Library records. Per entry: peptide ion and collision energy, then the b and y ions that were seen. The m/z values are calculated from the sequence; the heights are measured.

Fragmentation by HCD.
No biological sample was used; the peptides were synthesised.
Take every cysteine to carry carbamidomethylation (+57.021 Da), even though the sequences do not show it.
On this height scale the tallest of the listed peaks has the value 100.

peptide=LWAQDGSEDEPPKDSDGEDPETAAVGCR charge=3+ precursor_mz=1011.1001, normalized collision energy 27
175.1190,4.40 [y1]
300.1707,81.98 [b2]
371.2078,23.47 [b3]
392.1711,20.21 [y3]
480.7320,23.17 [y9++]
491.2395,11.94 [y4]
499.2664,7.06 [b4]
538.2455,4.21 [y10++]
562.2766,15.25 [y5]
614.2933,11.94 [b5]
633.3137,12.26 [y6]
734.3614,20.13 [y7]
863.4040,7.09 [y8]
885.8763,5.30 [b16++]
902.3943,7.12 [y17++]
950.9207,83.98 [y18++]
960.4567,100.00 [y9]
1015.4420,13.70 [y19++]
1036.4218,8.70 [b19++]
1072.9554,6.26 [y20++]
1075.4836,13.81 [y10]
1131.4589,13.72 [b10]
1137.4768,6.38 [y21++]
1180.9928,5.50 [y22++]
1209.5035,28.20 [y23++]
1261.5477,15.28 [y12]
1267.0170,19.49 [y24++]
1331.0463,7.91 [y25++]
1366.5648,38.13 [y26++]
1463.6067,6.27 [y14]
1578.6337,5.14 [y15]
1900.8341,4.00 [y18]

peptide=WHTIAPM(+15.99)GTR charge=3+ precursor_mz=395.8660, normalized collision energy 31
175.1190,28.59 [y1]
276.1666,5.44 [y2]
289.1418,98.14 [y5++]
324.1455,79.79 [b2]
324.6603,3.69 [y6++]
333.1881,100.00 [y3]
353.6872,3.47 [b6++]
425.1932,47.17 [b3]
480.2235,49.41 [y4]
538.2772,11.50 [b4]
577.2762,31.47 [y5]
609.3143,39.58 [b5]

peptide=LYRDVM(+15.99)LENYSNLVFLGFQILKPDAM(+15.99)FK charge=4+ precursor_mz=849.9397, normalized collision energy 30
147.1128,9.66 [y1]
217.1315,4.58 [b3++]
277.1547,5.82 [b2]
294.1812,9.91 [y2]
397.6969,18.33 [b6++]
433.2558,3.99 [b3]
454.2390,7.92 [b7++]
512.2537,16.11 [y4]
518.7603,13.10 [b8++]
548.2827,4.82 [b4]
575.7817,22.79 [b9++]
603.8312,5.72 [y10++]
647.3511,14.88 [b5]
657.3134,27.83 [b10++]
677.3654,5.18 [y11++]
700.8294,5.03 [b11++]
705.8762,37.11 [y12++]
724.3334,42.55 [y6]
757.8508,17.20 [b12++]
762.4182,31.18 [y13++]
794.3865,30.47 [b6]
814.3929,44.34 [b13++]
835.9524,100.00 [y14++]
852.4284,19.87 [y7]
885.4866,79.44 [y15++]
907.4706,22.03 [b7]
942.0286,12.65 [y16++]
950.4921,5.74 [y24+++]
962.5017,4.70 [b24+++]
965.5125,18.44 [y8]
999.0500,18.73 [y17++]
1036.5132,22.53 [b8]
1042.5660,24.52 [y18++]
1150.5562,18.75 [b9]
1181.1193,7.24 [y20++]
1206.6552,5.89 [y10]
1410.7450,8.27 [y12]

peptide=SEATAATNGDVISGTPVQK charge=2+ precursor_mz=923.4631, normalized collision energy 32
147.1128,3.48 [y1]
217.0819,30.88 [b2]
275.1714,16.03 [y2]
288.1190,24.78 [b3]
374.2398,3.60 [y3]
389.1667,12.89 [b4]
460.2038,7.99 [b5]
471.2926,100.00 [y4]
531.2409,6.04 [b6]
572.3402,9.36 [y5]
629.3617,20.81 [y6]
632.2886,2.68 [b7]
716.3937,53.96 [y7]
746.3315,1.04 [b8]
803.3530,1.66 [b9]
829.4778,30.62 [y8]
918.3799,2.39 [b10]
928.5462,16.06 [y9]
1017.4484,1.76 [b11]
1043.5731,8.06 [y10]
1100.5946,25.10 [y11]
1214.6376,29.05 [y12]
1315.6852,38.35 [y13]
1386.7223,25.85 [y14]
1457.7594,11.73 [y15]
1558.8071,2.82 [y16]
1629.8442,1.35 [y17]

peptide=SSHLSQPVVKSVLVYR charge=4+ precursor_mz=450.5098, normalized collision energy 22
175.1190,8.16 [y1]
219.1290,2.66 [y3++]
275.6710,2.60 [y4++]
320.6561,7.59 [b6++]
338.1823,24.11 [y2]
369.1825,2.69 [b7++]
387.2448,38.35 [y10+++]
425.2143,2.61 [b4]
437.2507,34.40 [y3]
482.3029,16.88 [y8++]
512.2463,8.87 [b5]
531.8372,8.97 [y9++]
550.3348,6.71 [y4]
575.8144,10.54 [b11++]
580.3635,100.00 [y10++]
625.3486,9.16 [b12++]
640.3049,13.40 [b6]
681.8906,11.21 [b13++]
736.4352,7.47 [y6]
935.4945,2.54 [b9]

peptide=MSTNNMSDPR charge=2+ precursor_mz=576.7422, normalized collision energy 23
175.1190,1.08 [y1]
219.0798,6.44 [b2]
272.1717,100.00 [y2]
320.1275,0.87 [b3]
360.1607,0.18 [y6++]
387.1987,3.50 [y3]
417.1822,0.61 [y7++]
434.1704,2.26 [b4]
467.7060,8.79 [y8++]
474.2307,12.41 [y4]
511.2220,4.22 [y9++]
548.2133,4.24 [b5]
605.2712,7.63 [y5]
679.2538,4.35 [b6]
719.3141,6.98 [y6]
833.3571,7.55 [y7]
881.3128,31.32 [b8]
934.4047,9.54 [y8]
1021.4367,7.32 [y9]

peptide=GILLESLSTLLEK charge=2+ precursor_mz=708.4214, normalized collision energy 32
147.1128,8.23 [y1]
171.1128,40.16 [b2]
276.1554,10.66 [y2]
284.1969,86.77 [b3]
389.2395,18.03 [y3]
397.2809,6.41 [b4]
502.3235,7.89 [y4]
603.3712,15.58 [y5]
690.4033,36.55 [y6]
803.4873,19.74 [y7]
890.5193,71.48 [y8]
1019.5619,100.00 [y9]
1132.6460,51.12 [y10]
1245.7301,17.27 [y11]